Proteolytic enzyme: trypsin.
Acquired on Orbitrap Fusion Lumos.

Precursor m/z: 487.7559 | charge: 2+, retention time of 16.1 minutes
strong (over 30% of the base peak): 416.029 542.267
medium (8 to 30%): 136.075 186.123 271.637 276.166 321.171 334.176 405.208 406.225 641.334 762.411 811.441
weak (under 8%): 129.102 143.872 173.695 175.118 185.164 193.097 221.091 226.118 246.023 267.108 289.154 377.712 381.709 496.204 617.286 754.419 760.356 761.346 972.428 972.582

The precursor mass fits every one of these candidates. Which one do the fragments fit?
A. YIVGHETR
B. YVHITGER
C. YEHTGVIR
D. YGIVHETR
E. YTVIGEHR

D, that is, YGIVHETR. b and y ions matched: 7 for A, 3 for B, 3 for C, 13 for D and 3 for E.

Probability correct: 0.99
Identified fragments:
136.075  immonium Y
175.118  y1
193.097  a2
221.091  b2
267.108  int(HE)
271.637  y4(2+)
276.166  y2
321.171  y5(2+)
334.176  b3
377.712  y6(2+)
405.208  y3
406.225  y7(2+)
542.267  y4
641.334  y5
754.419  y6
811.441  y7